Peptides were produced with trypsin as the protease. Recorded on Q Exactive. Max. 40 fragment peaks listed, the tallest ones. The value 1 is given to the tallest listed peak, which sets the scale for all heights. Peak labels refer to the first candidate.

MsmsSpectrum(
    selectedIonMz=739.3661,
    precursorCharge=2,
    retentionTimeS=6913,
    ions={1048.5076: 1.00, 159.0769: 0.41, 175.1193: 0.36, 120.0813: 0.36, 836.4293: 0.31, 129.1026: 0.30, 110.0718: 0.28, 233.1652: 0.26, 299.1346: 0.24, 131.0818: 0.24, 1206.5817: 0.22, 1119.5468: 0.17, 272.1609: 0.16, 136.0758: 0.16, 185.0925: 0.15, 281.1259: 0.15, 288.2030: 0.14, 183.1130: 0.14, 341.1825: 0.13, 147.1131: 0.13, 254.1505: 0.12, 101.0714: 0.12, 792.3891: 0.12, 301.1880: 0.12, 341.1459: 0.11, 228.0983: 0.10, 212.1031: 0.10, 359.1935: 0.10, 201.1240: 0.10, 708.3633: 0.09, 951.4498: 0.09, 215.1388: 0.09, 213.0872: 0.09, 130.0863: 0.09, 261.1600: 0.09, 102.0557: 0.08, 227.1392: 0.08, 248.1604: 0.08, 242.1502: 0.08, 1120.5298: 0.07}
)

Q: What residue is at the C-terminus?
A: Arginine (R).

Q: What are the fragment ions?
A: 101.07 (imm. Q) | 102.06 (imm. E) | 131.08 (a2) | 136.08 (imm. Y) | 159.08 (b2) | 175.12 (y1) | 183.11 (int LS-H2O) | 185.09 (int PD-CO) | 201.12 (int LS) | 213.09 (int PD) | 254.15 (b3-H2O) | 272.16 (b3) | 288.20 (y2) | 341.15 (int PDQ) | 341.18 (b4-H2O) | 359.19 (b4) | 708.36 (y5) | 836.43 (y6) | 951.45 (y7) | 1048.51 (y8) | 1119.55 (y9) | 1206.58 (y10)

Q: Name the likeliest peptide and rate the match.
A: SALSAPDQYQEIR
Reliability: 0.99
Also possible: none found

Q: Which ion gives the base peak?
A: The peak at m/z 1048.5076 is assigned to y8, which represents the last 8 residues (PDQYQEIR), charge 1+.

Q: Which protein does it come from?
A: Acyl-CoA dehydrogenase (L490_0365, A0ABR4R778), residues 2 to 14.